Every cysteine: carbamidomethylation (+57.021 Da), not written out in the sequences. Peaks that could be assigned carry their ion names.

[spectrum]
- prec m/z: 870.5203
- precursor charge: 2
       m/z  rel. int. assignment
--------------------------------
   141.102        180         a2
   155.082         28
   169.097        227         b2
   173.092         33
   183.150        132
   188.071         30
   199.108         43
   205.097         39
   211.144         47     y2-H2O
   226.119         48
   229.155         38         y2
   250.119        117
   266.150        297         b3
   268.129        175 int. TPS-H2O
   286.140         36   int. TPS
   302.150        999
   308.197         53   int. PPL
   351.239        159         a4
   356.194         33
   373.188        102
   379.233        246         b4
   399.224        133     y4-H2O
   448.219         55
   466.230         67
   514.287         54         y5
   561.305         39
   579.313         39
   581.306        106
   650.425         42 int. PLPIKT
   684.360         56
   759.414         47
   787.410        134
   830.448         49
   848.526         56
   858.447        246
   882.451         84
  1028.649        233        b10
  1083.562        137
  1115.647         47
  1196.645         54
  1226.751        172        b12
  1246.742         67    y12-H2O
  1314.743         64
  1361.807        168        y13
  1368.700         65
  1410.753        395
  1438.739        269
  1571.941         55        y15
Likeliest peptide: APPLPIKTPIPTPSTLP (strong)
Elemental formula: C83H138N18O22 | Calculated mass: 1739.0233 Da | Error: +1.6 ppm | Matched intensity: 40% | Cleavages seen: 6 of 16 | Measured neutral mass: 1739.026 Da | Stretches of unproven order: A1-P2, P5-I10, P11-T12, P13-T15, L16-P17

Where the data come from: Sample preparation did not include digestion with a protease. Recorded on Q Exactive.